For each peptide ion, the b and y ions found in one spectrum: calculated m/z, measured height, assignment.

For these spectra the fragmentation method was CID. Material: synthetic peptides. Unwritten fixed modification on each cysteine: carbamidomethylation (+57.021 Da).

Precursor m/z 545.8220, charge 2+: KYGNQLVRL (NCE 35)
232.119; 1 b4++
288.203; 158 y2
292.166; 79 b2
296.148; 1 b5++
349.187; 16 b3
371.732; 6 y6++
387.271; 132 y3
400.243; 3 y7++
402.224; 7 b7++
463.230; 38 b4
480.275; 191 b8++
481.775; 84 y8++
500.355; 152 y4
591.289; 18 b5
628.414; 117 y5
704.373; 42 b6
742.457; 92 y6
799.478; 858 y7
803.441; 101 b7
959.542; 2 b8
962.542; 1000 y8

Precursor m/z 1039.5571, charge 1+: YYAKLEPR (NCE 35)
327.134; 64 b2
398.171; 69 b3
401.214; 41 y3
514.298; 104 y4
526.266; 132 b4
639.350; 415 b5
642.393; 91 y5
713.430; 138 y6
768.393; 1000 b6
865.445; 112 b7
876.494; 49 y7

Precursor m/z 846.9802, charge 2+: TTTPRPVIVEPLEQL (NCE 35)
260.160; 30 y2
304.150; 2 b3
377.216; 2 b7++
389.203; 18 y3
433.758; 4 b8++
483.293; 11 b9++
502.287; 15 y4
547.814; 3 b10++
557.304; 21 b5
596.340; 19 b11++
599.340; 694 y5
646.882; 7 y11++
652.882; 21 b12++
654.357; 3 b6
695.409; 148 y12++
717.404; 223 b13++
728.383; 181 y6
745.932; 151 y13++
753.425; 90 b7
781.433; 667 b14++
796.456; 9 y14++
827.451; 66 y7
866.509; 177 b8
940.535; 38 y8
965.578; 352 b9
1039.603; 4 y9
1094.620; 1000 b10
1136.656; 40 y10
1191.673; 10 b11
1292.757; 3 y11
1304.757; 110 b12
1389.810; 31 y12
1433.800; 262 b13
1490.858; 16 y13

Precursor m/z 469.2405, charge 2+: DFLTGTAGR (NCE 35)
175.119; 39 y1
231.127; 1 y5++
232.140; 56 y2
263.103; 506 b2
281.651; 2 y6++
303.178; 89 y3
338.193; 100 y7++
376.187; 550 b3
404.225; 94 y4
411.727; 8 y8++
461.247; 726 y5
477.234; 308 b4
534.256; 45 b5
562.294; 1000 y6
635.304; 59 b6
675.378; 611 y7
706.341; 31 b7
763.362; 16 b8
822.447; 1 y8

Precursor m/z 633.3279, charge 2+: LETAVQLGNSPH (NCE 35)
243.134; 155 b2
253.130; 106 y2
340.162; 243 y3
344.182; 88 b3
376.688; 10 y7++
415.219; 89 b4
426.222; 44 y8++
454.204; 218 y4
461.741; 7 y9++
511.226; 1000 y5
512.265; 481 y10++
514.287; 367 b5
576.786; 38 y11++
642.346; 91 b6
752.369; 679 y7
755.430; 587 b7
812.451; 212 b8
851.437; 366 y8
922.474; 156 y9
926.494; 345 b9
1013.526; 150 b10
1023.522; 300 y10
1110.579; 11 b11

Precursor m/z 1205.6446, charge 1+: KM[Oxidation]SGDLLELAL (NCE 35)
363.170; 2 b3
420.191; 7 b4
445.266; 3 y4
535.218; 98 b5
558.350; 2 y5
648.302; 58 b6
671.434; 13 y6
761.386; 175 b7
786.461; 5 y7
843.482; 10 y8
890.429; 276 b8
930.514; 25 y9
1003.513; 667 b9
1074.550; 1000 b10
1077.550; 44 y10

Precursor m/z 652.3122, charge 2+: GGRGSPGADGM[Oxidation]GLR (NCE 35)
271.151; 39 b3
285.143; 2 b7++
288.203; 4 y2
328.173; 18 b4
345.224; 27 y3
368.176; 1 y7++
378.175; 1 b9++
406.686; 4 b10++
415.205; 55 b5
445.213; 16 y9++
480.204; 4 b11++
488.729; 6 y10++
492.260; 3 y4
508.714; 6 b12++
512.258; 6 b6
549.281; 608 y5
565.256; 20 b13++
569.279; 12 b7
595.291; 20 y12++
640.316; 43 b8
664.308; 18 y6
735.345; 9 y7
755.343; 1000 b9
792.367; 13 y8
812.365; 13 b10
889.420; 109 y9
959.400; 19 b11
976.452; 14 y10
1016.421; 10 b12
1033.473; 70 y11
1129.505; 40 b13
1189.574; 1 y12

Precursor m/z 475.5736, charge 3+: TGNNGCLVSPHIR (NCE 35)
159.076; 103 b2
175.119; 45 y1
213.135; 194 y3++
261.661; 169 y4++
273.119; 54 b3
288.203; 75 y2
305.177; 548 y5++
354.711; 134 y6++
387.162; 122 b4
411.253; 240 y7++
425.262; 93 y3
444.184; 74 b5
491.269; 139 y8++
519.779; 660 y9++
522.315; 432 y4
569.259; 40 b11++
576.801; 542 y10++
604.214; 138 b6
609.347; 670 y5
633.822; 1000 y11++
662.333; 351 y12++
708.415; 201 y6
717.298; 169 b7
816.367; 29 b8
821.499; 66 y7
903.399; 9 b9
981.530; 2 y8
1000.452; 2 b10
1038.551; 6 y9

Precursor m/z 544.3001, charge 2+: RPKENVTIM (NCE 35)
254.161; 187 b2
256.153; 1 b4++
263.142; 138 y2
313.174; 24 b5++
362.709; 71 b6++
364.190; 42 y3
382.256; 63 b3
413.233; 136 b7++
463.258; 11 y4
466.250; 9 y8++
469.775; 1000 b8++
511.299; 106 b4
577.301; 3 y5
625.342; 62 b5
706.344; 11 y6
724.410; 258 b6
825.458; 193 b7
834.439; 53 y7
931.492; 17 y8
938.542; 64 b8

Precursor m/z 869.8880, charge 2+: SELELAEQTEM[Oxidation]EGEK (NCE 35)
276.155; 20 y2
330.166; 81 b3
333.177; 173 y3
459.209; 169 b4
462.219; 187 y4
484.205; 1 y8++
548.727; 2 y9++
572.293; 209 b5
584.245; 17 y10++
609.255; 318 y5
640.787; 20 y11++
643.330; 374 b6
705.309; 69 y12++
738.297; 402 y6
761.851; 334 y13++
772.372; 368 b7
826.372; 14 y14++
839.345; 716 y7
900.431; 247 b8
967.404; 572 y8
1001.479; 226 b9
1096.446; 1000 y9
1130.521; 147 b10
1167.483; 937 y10
1277.557; 203 b11
1280.568; 363 y11
1406.599; 223 b12
1409.610; 101 y12
1463.621; 57 b13
1522.694; 14 y13
1592.663; 210 b14

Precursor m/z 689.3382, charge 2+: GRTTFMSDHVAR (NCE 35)
214.130; 17 b2
246.156; 19 y2
315.178; 10 b3
345.224; 14 y3
391.187; 2 b7++
408.195; 6 y7++
416.225; 10 b4
481.729; 12 y8++
482.283; 962 y4
517.230; 93 b9++
532.253; 21 y9++
563.294; 15 b5
566.764; 49 b10++
582.777; 17 y10++
597.310; 33 y5
602.282; 92 b11++
684.342; 13 y6
694.334; 8 b6
781.366; 18 b7
815.383; 59 y7
896.393; 1000 b8
962.451; 35 y8
1033.452; 30 b9
1063.499; 24 y9
1132.520; 19 b10
1164.547; 66 y10
1203.557; 71 b11
1320.648; 1 y11

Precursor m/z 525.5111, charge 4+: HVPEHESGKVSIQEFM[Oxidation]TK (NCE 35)
167.597; 2 b3++
198.102; 3 y3++
232.119; 10 b4++
237.135; 521 b2
248.160; 44 y2
272.793; 17 b7+++
291.800; 19 b8+++
300.648; 515 b5++
334.187; 10 b3
334.498; 10 b9+++
336.157; 35 y5++
365.169; 451 b6++
367.521; 21 b10+++
395.196; 72 y3
396.532; 30 b11+++
400.186; 64 y6++
408.685; 56 b7++
409.553; 55 y10+++
428.560; 99 y11+++
434.226; 75 b12+++
437.196; 55 b8++
456.728; 63 y7++
457.571; 11 y12+++
463.230; 253 b4
476.913; 158 b13+++
500.585; 153 y13+++
542.264; 185 y4
546.271; 356 y14+++
549.779; 27 y9++
550.778; 73 b10++
589.286; 23 y15+++
594.294; 89 b11++
600.289; 248 b5
613.826; 28 y10++
621.637; 1000 y16+++
642.337; 127 y11++
650.836; 116 b12++
651.644; 61 b17+++
654.659; 397 y17+++
671.307; 375 y5
685.853; 726 y12++
714.865; 68 b13++
729.331; 22 b6
750.374; 603 y13++
779.386; 40 b14++
799.365; 271 y6
816.363; 9 b7
818.904; 34 y14++
873.385; 4 b8
883.425; 10 y15++
912.450; 41 y7
976.962; 5 b17++
981.485; 5 y17++
999.482; 80 y8
1001.480; 9 b9
1098.550; 30 y9
1100.548; 5 b10
1499.741; 3 y13

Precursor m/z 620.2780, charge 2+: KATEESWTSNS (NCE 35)
200.139; 7 b2
220.093; 28 y2
301.187; 6 b3
307.125; 33 y3
323.656; 5 b6++
408.173; 89 y4
430.230; 43 b4
467.219; 56 b8++
510.735; 36 b9++
559.272; 245 b5
567.757; 1000 b10++
594.252; 129 y5
646.304; 91 b6
681.284; 64 y6
810.326; 27 y7
832.384; 216 b7
933.431; 249 b8
939.369; 20 y8
1020.463; 142 b9
1040.417; 12 y9
1111.454; 14 y10
1134.506; 10 b10